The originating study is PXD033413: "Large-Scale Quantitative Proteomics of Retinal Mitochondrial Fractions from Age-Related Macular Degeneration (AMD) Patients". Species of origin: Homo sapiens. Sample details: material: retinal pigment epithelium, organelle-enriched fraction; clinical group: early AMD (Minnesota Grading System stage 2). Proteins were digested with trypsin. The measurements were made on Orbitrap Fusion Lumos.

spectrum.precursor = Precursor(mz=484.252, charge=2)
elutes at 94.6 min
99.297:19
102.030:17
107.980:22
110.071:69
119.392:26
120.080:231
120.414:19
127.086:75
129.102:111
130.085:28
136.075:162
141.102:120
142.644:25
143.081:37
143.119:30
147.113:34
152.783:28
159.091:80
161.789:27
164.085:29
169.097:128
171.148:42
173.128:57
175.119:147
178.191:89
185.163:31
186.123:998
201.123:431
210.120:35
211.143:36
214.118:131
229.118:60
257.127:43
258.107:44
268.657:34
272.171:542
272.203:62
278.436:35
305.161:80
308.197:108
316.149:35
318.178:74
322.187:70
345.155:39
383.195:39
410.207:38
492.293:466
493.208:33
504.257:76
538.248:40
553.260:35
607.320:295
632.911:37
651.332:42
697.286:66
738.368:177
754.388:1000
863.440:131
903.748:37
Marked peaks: y6 (754.388), a2 (186.123), y4 (492.293), y5 (607.320), immonium F (120.080), y1 (175.119), b2 (214.118), y2-NH3 (305.161), y2 (322.187)
Putative IDs: {"NVFDGIFR": "firm, 99%"}
PTMs: none
Formula: C45H66N12O12
Monoisotopic mass: 966.4923 Da
Intensity explained: 48%
Backbone bonds with an ion: 5 of 7
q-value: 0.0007
Protein's organism: Homo sapiens
Measured neutral mass: 966.489 Da
Order not shown by the fragments: N1-V2, G5-I6